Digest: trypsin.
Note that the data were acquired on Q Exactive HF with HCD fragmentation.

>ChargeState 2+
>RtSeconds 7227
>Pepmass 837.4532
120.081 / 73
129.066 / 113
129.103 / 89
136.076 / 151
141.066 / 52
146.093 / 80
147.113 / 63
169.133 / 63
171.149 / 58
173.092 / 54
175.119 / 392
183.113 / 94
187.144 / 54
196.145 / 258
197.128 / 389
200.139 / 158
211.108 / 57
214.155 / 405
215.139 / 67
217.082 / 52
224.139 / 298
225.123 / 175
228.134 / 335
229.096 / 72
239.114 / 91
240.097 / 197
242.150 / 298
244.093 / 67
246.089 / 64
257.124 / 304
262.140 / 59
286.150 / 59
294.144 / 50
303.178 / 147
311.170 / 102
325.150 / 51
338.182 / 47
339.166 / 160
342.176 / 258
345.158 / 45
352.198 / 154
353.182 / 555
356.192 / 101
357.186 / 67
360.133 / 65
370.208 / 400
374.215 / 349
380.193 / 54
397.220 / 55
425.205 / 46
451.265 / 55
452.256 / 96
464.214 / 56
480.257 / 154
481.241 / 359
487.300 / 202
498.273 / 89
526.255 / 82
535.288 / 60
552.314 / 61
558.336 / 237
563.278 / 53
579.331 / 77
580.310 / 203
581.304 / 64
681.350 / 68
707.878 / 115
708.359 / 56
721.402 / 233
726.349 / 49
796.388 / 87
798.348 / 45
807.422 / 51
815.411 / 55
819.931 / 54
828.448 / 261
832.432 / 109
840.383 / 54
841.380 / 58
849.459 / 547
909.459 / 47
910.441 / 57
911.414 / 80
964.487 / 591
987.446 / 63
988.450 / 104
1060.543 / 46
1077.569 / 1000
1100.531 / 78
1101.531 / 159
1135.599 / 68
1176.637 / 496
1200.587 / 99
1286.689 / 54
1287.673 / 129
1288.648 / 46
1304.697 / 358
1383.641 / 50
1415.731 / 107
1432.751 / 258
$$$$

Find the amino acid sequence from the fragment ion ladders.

The neutral mass is 1672.892 Da for the 2+ precursor at m/z 837.4532.

y ions: C-terminus first, starting mass water plus a proton (19.018):
y1 175.119: +156.101 = R
y2 303.178: +128.059 = Q
y3 374.215: +71.037 = A
y4 487.300: +113.085 = L/I
y5 558.336: +71.036 = A
y6 721.402: +163.066 = Y
y7 849.459: +128.057 = Q
y8 964.487: +115.028 = D
y9 1077.569: +113.082 = L/I
y10 1176.637: +99.068 = V
y11 1304.697: +128.060 = Q
y12 1432.751: +128.054 = Q
Mass difference, last y ion to MH+: 241.15 = a gap that could be L/I + Q

Stepping through the b ions from the N-terminus, beginning from a proton (1.007):
b2 242.150: +241.143 = a gap that could be L/I + Q
b3 370.208: +128.058 = Q

The steps fix [241.143]QQVLDQYALAQR, where a mass stands for residues that they leave open. Any L could be I.

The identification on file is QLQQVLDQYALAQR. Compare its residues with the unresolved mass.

241.143 Da is QL, whose residues add up to 241.143.
Its calculated mass is 1672.890 Da, and the precursor gives 1672.892.

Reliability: 99%
Ion assignments: immonium Y 136.076, y1 175.119, a2 214.155, b2-H2O 224.139, b2-NH3 225.123, b2 242.150, internal DQ 244.093, internal QQ 257.124, y2-NH3 286.150, y2 303.178, b3-H2O 352.198, b3-NH3 353.182, internal QQV 356.192, y3-NH3 357.186, b3 370.208, y3 374.215, b4-H2O 480.257, b4-NH3 481.241, y4 487.300, y5 558.336, b5-H2O 579.331, b5-NH3 580.310, y12-H2O^2 707.878, y6 721.402, prec-H2O^2 828.448, y7-NH3 832.432, y7 849.459, y8 964.487, y9-NH3 1060.543, y9 1077.569, y10 1176.637, y11-H2O 1286.689, y11-NH3 1287.673, y11 1304.697, y12-NH3 1415.731, y12 1432.751
Probable second peptide in the scan: LNNMVLFDQATYDK (2+, m/z 836.41): y1 147.113, b2 228.134, y2 262.140, b3 342.176, y3 425.205, y4 526.255, y8 987.446, y9 1100.531